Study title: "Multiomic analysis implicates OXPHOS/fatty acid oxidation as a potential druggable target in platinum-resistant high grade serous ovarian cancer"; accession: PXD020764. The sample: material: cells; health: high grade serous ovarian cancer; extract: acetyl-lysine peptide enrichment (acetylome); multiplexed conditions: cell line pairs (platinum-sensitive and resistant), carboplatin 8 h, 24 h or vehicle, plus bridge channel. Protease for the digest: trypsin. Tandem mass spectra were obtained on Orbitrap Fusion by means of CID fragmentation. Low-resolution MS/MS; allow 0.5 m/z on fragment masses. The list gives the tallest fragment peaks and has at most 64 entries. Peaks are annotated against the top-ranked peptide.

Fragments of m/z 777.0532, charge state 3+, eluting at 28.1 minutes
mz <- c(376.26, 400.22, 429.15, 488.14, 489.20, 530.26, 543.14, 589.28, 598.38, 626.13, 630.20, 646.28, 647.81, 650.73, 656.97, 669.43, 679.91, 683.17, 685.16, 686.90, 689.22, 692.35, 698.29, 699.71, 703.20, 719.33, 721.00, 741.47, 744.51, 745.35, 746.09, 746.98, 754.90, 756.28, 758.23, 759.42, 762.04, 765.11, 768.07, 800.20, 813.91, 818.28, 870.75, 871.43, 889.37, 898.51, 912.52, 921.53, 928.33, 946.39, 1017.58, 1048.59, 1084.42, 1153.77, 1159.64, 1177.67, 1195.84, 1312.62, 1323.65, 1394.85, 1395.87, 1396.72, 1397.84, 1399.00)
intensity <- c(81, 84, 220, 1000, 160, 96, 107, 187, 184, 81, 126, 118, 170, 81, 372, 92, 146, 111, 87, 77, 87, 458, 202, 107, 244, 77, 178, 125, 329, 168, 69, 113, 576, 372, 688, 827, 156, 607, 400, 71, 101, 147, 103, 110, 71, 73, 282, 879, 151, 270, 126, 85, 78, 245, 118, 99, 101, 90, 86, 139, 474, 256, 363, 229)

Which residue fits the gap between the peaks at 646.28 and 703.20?
The residue matching the gap of 56.92 is glycine (G), residue mass 57.02.

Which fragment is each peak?
y(4) 488.14; y(4)+i 489.20; y(5) 589.28; b(4) 630.20; y(6) 646.28; b(10)²⁺ 656.97; y(7)-H2O 685.16; b(11)²⁺ 692.35; y(7) 703.20; b(12)²⁺ 721.00; b(13)²⁺ 756.28; b(5) 758.23; y(8)-H2O 800.20; b(14)²⁺ 813.91; y(8) 818.28; b(16)²⁺ 870.75; y(9) 889.37; b(17)-H2O²⁺ 912.52; b(17)²⁺ 921.53; y(10) 946.39; b(10) 1312.62

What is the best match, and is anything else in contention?
[+229.1629]-SALEQPETGK[+42.0106]AGADGGTPTDR [0.99]

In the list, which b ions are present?
b4, b5, b10, b11, b12, b13, b14, b16 and b17.

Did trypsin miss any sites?
Zero.